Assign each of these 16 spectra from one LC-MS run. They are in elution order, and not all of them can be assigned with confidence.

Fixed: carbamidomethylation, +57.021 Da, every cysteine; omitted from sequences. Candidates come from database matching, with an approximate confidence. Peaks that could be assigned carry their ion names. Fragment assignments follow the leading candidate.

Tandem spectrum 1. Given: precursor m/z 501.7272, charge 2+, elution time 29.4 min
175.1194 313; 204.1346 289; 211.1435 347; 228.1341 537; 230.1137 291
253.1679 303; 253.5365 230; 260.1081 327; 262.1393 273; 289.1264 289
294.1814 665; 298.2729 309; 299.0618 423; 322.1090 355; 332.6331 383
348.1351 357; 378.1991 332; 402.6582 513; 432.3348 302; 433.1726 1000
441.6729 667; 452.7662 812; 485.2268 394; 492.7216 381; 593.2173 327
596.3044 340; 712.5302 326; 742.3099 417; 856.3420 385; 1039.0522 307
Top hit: no confident match

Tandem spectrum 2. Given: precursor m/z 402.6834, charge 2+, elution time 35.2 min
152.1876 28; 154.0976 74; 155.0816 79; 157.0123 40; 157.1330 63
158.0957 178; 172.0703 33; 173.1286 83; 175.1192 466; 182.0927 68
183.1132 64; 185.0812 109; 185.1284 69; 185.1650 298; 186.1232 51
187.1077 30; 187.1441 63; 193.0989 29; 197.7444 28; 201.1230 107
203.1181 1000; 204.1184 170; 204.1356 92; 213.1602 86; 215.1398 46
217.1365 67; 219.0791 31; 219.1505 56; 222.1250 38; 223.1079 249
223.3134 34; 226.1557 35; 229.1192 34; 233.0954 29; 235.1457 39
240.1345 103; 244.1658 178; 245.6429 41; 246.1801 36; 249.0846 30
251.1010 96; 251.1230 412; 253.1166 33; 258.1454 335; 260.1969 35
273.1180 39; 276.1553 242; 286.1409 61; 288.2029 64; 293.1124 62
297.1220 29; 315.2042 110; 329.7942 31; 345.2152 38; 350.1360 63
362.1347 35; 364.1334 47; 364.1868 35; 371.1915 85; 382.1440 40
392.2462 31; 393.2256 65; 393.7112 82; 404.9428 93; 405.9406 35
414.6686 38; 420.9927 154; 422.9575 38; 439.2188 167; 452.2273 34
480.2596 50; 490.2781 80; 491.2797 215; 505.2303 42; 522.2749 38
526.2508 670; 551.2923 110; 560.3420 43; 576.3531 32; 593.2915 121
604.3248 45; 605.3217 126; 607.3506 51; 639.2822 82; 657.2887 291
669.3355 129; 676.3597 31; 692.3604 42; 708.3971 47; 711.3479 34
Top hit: unknown

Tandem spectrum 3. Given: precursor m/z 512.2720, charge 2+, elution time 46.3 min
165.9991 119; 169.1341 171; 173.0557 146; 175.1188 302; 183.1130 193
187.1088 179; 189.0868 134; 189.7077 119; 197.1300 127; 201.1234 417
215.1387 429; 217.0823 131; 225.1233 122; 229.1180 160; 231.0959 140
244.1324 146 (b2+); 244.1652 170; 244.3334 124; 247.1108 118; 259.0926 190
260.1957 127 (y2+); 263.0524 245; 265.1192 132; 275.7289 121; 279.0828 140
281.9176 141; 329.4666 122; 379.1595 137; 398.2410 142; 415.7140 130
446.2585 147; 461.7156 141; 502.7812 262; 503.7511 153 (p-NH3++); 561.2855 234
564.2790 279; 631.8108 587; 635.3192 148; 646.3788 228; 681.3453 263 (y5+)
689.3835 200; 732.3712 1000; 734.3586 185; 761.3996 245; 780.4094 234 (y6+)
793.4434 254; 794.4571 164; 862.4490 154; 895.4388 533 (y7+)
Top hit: KDVEEYLK
Certainty: 70%

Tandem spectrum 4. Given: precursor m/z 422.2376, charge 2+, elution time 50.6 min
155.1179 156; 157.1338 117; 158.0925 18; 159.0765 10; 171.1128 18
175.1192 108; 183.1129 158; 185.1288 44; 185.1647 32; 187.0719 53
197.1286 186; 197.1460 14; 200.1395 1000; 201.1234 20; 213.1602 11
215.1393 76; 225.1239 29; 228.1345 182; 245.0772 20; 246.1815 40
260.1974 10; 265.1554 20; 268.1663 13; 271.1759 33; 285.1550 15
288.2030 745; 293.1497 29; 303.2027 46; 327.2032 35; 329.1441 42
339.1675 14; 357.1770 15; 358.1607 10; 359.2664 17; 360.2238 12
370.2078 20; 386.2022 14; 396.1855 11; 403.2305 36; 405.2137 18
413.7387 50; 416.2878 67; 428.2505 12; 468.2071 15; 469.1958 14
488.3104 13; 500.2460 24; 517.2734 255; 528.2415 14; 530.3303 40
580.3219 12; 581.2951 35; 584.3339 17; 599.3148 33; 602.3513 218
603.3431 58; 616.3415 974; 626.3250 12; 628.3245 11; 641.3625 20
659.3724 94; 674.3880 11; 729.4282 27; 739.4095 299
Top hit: unidentified

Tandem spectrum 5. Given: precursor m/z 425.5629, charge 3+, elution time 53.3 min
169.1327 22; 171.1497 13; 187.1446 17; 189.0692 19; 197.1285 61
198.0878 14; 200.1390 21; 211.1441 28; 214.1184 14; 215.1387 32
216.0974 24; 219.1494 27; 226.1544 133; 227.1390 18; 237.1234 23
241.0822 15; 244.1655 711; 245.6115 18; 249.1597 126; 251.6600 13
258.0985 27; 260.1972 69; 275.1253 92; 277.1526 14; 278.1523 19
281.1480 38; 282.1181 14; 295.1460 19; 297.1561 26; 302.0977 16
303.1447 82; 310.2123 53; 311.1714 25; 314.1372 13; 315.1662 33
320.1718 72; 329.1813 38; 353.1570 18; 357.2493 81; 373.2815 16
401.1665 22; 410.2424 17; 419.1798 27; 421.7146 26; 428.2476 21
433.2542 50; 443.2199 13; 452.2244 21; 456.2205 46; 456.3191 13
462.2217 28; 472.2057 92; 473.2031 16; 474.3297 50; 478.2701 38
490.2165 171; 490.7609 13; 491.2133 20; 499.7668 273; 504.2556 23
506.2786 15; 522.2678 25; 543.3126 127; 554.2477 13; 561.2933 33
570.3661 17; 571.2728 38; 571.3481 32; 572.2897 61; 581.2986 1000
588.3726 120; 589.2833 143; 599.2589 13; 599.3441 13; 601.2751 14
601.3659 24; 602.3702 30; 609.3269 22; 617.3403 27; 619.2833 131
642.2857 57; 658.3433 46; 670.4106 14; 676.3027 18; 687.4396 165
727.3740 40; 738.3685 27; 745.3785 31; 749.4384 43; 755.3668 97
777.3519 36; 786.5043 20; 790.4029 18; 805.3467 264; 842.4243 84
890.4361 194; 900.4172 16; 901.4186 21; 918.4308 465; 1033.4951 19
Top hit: not identified
Some peaks fit a peptide that may have been co-isolated: HHGSAVVNTIIK [z=3] - y2+ 260.1972, b2+ 275.1253, y3+ 373.2815, b4+ 419.1798, y4+ 474.3297, b5+ 490.2165, y5+ 588.3726, b6+ 589.2833, y6+ 687.4396, y7+ 786.5043

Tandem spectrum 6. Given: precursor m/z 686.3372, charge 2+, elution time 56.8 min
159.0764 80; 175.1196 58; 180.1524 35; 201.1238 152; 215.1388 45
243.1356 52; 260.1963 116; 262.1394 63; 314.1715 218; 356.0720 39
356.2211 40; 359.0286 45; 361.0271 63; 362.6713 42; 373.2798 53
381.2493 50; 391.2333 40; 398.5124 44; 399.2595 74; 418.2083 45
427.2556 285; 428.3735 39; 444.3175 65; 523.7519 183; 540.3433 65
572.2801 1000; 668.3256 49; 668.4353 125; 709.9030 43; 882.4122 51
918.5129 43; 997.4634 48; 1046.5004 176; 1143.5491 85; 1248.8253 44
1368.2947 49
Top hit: unidentified

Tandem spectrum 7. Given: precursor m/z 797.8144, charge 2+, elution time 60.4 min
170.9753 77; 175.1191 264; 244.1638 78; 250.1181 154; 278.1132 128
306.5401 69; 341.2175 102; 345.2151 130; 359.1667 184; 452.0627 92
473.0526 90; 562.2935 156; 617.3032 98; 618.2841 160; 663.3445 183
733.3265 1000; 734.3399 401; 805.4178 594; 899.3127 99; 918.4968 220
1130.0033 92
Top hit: unassigned

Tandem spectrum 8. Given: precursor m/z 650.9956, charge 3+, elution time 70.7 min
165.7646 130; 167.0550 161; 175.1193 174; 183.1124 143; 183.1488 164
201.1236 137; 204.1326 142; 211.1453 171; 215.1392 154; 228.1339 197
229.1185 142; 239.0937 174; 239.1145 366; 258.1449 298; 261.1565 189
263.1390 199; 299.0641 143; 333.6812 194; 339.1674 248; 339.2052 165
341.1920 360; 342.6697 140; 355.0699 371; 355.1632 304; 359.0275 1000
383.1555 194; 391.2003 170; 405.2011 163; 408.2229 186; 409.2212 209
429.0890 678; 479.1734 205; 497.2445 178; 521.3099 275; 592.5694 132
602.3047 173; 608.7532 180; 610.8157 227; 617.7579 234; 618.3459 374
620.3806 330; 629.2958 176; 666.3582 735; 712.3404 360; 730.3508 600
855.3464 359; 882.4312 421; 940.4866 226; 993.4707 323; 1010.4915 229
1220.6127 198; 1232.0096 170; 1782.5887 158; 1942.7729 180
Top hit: no reliable match

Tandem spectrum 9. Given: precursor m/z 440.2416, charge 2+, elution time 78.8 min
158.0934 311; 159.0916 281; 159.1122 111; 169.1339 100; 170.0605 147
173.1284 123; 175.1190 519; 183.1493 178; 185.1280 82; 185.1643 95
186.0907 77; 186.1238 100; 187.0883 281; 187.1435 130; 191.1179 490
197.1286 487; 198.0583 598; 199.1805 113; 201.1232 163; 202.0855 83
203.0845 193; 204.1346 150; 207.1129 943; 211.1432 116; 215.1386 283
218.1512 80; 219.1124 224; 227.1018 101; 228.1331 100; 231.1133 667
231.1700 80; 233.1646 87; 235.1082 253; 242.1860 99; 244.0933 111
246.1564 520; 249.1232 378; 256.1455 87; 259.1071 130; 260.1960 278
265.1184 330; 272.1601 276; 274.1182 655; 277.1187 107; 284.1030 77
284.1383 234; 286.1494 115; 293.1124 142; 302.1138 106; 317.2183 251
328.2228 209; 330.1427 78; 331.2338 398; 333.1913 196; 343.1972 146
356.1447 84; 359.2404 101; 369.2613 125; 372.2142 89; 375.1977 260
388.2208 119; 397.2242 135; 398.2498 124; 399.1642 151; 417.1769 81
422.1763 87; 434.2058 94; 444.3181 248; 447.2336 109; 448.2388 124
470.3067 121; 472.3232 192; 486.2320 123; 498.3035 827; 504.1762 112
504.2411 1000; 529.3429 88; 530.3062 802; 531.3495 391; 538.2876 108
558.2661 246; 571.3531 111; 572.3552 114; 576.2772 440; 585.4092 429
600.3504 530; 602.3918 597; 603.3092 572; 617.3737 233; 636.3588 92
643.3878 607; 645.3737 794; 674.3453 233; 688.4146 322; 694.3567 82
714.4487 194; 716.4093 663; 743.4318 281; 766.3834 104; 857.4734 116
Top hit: unidentified
Some peaks fit a peptide that may have been co-isolated: RVIEFAVEEAR [z=3] - y1+ 175.1190, y2+ 246.1564, b3+ 369.2613, y3+ 375.1977, b4+ 498.3035, y4+ 504.2411, y5+ 603.3092, b5+ 645.3737, y6+ 674.3453, b6+ 716.4093

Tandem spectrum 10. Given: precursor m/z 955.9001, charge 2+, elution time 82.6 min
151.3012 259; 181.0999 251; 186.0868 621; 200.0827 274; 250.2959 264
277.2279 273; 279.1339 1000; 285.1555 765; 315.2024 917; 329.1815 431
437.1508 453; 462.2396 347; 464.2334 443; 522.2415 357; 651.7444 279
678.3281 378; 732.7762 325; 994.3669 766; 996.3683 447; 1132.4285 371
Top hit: unidentified

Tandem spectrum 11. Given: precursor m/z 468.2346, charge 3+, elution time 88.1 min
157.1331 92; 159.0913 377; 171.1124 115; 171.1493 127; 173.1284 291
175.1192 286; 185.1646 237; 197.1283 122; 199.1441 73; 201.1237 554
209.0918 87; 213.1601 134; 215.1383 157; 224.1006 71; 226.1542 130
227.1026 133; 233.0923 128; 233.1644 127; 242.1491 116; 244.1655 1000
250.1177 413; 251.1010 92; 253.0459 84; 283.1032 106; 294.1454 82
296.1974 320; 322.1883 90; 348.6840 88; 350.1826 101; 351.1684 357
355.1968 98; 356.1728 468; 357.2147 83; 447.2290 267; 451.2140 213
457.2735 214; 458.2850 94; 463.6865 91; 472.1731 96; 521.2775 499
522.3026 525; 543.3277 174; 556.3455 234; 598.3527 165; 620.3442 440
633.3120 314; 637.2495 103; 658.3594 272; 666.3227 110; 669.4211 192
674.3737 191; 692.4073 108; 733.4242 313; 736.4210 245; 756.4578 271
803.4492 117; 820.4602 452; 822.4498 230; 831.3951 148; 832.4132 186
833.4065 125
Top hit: unassigned
Some peaks fit a peptide that may have been co-isolated: ISIVGIGM[Oxidation]K [z=2] - b2+ 201.1237, y2+ 294.1454, y3+ 351.1684, y5+ 521.2775, y6+ 620.3442, y7+ 733.4242, y8+ 820.4602

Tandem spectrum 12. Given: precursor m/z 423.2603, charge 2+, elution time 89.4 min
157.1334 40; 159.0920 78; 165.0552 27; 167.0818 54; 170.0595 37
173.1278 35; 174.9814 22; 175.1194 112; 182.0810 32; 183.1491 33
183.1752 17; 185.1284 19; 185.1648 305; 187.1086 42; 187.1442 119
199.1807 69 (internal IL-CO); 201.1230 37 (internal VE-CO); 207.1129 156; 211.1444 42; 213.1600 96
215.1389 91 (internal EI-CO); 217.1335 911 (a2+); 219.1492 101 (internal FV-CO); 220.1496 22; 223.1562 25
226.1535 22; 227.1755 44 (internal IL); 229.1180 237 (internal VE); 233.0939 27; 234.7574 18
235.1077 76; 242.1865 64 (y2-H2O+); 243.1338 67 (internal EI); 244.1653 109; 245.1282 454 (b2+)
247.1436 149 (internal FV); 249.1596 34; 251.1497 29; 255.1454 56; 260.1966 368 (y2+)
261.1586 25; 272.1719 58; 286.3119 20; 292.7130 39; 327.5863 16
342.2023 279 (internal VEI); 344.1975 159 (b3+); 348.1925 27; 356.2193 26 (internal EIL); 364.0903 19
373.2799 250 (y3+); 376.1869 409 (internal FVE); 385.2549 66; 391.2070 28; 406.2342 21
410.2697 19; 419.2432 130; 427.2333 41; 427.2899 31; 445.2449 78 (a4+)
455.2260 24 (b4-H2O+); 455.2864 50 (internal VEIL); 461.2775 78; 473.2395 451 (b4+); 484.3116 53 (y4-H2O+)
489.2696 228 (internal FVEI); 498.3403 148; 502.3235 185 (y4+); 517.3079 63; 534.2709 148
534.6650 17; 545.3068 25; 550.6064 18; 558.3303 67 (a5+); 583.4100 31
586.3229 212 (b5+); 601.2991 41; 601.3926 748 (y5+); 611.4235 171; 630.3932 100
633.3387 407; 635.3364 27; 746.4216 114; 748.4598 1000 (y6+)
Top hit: PFVEILK
Certainty: 70%

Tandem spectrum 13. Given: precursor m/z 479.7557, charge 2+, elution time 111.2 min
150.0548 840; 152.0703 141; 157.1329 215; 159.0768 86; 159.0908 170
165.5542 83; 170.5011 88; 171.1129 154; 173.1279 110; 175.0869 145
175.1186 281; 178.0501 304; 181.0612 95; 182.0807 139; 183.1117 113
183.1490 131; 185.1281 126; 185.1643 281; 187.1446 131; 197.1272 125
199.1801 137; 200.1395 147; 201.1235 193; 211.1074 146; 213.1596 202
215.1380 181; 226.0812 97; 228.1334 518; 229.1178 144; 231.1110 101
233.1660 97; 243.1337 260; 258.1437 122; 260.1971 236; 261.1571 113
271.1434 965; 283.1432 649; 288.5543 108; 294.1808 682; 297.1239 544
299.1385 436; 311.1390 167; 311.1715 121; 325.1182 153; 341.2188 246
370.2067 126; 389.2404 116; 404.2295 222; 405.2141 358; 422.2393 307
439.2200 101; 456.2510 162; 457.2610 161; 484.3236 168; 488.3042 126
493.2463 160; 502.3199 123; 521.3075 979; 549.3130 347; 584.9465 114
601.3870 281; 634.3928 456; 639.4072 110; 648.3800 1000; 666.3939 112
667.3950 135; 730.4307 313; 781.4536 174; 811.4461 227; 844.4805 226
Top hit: no peptide assigned

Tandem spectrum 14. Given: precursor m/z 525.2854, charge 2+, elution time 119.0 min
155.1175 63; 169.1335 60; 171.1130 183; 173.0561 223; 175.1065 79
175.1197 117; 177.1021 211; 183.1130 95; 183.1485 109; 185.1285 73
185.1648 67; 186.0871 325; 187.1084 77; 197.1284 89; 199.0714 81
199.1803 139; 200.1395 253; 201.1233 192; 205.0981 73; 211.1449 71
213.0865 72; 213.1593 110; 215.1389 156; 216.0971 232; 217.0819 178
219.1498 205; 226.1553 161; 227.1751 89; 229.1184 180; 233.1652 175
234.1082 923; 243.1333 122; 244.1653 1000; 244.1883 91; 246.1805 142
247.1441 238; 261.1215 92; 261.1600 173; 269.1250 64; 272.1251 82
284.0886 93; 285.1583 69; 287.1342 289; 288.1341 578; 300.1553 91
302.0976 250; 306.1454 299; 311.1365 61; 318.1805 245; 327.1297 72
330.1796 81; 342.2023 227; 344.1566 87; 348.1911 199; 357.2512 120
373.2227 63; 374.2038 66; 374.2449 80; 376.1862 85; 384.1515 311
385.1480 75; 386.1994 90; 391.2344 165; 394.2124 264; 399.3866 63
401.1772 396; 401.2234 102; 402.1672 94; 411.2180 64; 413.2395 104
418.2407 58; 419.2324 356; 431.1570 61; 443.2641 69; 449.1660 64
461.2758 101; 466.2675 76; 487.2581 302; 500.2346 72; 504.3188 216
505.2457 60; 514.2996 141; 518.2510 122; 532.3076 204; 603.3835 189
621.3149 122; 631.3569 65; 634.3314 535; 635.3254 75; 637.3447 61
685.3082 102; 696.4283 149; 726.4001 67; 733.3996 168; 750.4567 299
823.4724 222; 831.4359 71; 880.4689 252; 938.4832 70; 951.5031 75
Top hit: no reliable match
Some peaks fit a peptide that may have been co-isolated: DGEFVFIPK [z=2] - b2+ 173.0561, y2+ 244.1653, b3+ 302.0976, y3+ 357.2512, b4+ 449.1660, y4+ 504.3188, y5+ 603.3835, y6+ 750.4567

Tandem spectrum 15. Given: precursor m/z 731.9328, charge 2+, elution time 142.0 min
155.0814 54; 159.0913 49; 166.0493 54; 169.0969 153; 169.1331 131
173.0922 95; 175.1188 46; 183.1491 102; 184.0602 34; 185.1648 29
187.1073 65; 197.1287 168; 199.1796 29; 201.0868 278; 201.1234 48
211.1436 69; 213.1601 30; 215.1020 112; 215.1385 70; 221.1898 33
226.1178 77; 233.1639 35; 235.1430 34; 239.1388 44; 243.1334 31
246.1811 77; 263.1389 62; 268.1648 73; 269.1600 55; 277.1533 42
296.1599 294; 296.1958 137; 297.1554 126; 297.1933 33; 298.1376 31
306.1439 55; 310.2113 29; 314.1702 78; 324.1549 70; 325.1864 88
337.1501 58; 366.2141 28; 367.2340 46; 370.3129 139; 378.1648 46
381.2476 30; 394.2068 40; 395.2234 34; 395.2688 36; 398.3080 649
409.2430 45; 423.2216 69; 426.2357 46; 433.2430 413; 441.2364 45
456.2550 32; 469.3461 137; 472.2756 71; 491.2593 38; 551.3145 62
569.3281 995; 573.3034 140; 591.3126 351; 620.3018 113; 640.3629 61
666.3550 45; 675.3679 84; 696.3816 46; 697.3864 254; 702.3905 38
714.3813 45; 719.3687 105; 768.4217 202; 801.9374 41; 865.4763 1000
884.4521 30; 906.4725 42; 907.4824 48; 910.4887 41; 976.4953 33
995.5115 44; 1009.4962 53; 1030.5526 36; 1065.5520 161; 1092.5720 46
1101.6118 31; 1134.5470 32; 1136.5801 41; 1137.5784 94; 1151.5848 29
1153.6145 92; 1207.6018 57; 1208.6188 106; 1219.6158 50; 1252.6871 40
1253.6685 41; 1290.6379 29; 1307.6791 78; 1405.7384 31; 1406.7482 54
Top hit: none found
Some peaks fit a peptide that may have been co-isolated: VDVYLPVVVATEGFFVTHAK [z=3] - b2+ 215.1020, b3+ 314.1702, y4+ 456.2550, y6+ 702.3905, y10+ 1136.5801, y13+ 1405.7384

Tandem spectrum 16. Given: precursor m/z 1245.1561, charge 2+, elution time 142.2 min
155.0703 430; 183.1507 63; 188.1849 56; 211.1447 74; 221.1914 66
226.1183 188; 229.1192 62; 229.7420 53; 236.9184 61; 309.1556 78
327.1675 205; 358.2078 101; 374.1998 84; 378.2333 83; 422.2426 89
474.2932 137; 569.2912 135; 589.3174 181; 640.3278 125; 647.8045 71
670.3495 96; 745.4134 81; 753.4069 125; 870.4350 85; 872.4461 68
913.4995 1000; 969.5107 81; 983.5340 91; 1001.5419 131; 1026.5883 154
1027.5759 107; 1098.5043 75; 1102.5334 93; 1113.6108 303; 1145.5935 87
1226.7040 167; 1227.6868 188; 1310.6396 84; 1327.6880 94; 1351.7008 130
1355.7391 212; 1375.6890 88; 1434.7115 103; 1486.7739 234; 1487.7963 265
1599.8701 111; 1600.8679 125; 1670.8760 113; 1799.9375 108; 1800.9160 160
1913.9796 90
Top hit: none found
Some peaks fit a peptide that may have been co-isolated: FTPQTIEALMEISLPAGVDVEVK [z=2] - y4+ 474.2932, y5+ 589.3174, y7+ 745.4134, y9+ 913.4995, y10+ 1026.5883, y11+ 1113.6108, y12+ 1226.7040, y13+ 1355.7391, y14+ 1486.7739, y15+ 1599.8701, y17+ 1799.9375

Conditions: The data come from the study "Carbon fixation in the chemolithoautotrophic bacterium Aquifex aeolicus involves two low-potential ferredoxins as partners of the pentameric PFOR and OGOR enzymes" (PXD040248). The biological material was derived from Aquifex aeolicus. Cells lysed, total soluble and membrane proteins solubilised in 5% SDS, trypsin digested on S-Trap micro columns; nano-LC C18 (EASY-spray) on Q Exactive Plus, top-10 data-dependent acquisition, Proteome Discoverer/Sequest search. Conditions of this sample: strain: VF5; material: cells; medium: SME mineral medium with thiosulfate under H2/CO2; time: late exponential phase; extract: total protein extract (5% SDS), S-Trap digestion. For digestion, trypsin was used. Which fragmentation method? HCD.